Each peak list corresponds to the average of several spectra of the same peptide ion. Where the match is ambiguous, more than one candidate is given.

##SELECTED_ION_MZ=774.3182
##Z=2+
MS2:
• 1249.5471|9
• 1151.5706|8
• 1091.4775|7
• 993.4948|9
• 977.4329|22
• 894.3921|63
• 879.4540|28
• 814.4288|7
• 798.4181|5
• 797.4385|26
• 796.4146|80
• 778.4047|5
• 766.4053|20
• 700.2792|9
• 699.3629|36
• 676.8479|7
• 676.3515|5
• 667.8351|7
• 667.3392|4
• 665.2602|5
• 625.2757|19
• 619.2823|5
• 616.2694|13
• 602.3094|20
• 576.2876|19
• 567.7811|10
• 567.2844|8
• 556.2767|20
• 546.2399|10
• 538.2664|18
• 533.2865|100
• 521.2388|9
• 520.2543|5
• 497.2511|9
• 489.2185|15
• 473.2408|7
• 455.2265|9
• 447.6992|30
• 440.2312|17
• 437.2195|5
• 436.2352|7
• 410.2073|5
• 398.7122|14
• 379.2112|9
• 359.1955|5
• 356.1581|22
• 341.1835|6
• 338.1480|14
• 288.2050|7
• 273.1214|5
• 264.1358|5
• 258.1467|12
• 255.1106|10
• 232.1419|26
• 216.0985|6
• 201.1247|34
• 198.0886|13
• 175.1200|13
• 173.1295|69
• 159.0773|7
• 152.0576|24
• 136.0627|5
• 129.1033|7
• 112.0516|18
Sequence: TVGTNT[Phospho]PPS[Phospho]PGFGR
Reliability: 99%
Other contenders: n/a
Formula: C60H96N18O26P2
Monoisotopic mass: 1546.6218 Da
Matched intensity: 66%
Backbone bonds with an ion: 11 of 13
Organism: Mus musculus
Order not shown by the fragments: T1-V2
Interpreted peaks: int GT = 159.0773; a2 = 173.1295; y1 = 175.1200; int TN-H2O = 198.0886; b2 = 201.1247; int TN = 216.0985; y2 = 232.1419; int GTN-H2O = 255.1106; b3 = 258.1467; int GTN = 273.1214; b4-H2O = 341.1835; b4 = 359.1955; y3 = 379.2112; y8-H3PO4(2+) = 398.7122; y4 = 436.2352; y8(2+) = 447.6992; b5-H2O = 455.2265; b5 = 473.2408; y9-H3PO4(2+) = 489.2185; y5 = 533.2865; y10-H3PO4(2+) = 546.2399; b6-H3PO4 = 556.2767; y6-H3PO4 = 602.3094; y12-H3PO4(2+) = 625.2757; y12-H2O(2+) = 665.2602; y7-H3PO4 = 699.3629; y6 = 700.2792; y8-H3PO4 = 796.4146; y8 = 894.3921; y9-H3PO4 = 977.4329; y10-H3PO4 = 1091.4775; y12-H3PO4 = 1249.5471

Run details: The sample was sourced from Mus musculus. The experiment used HCD for fragmentation.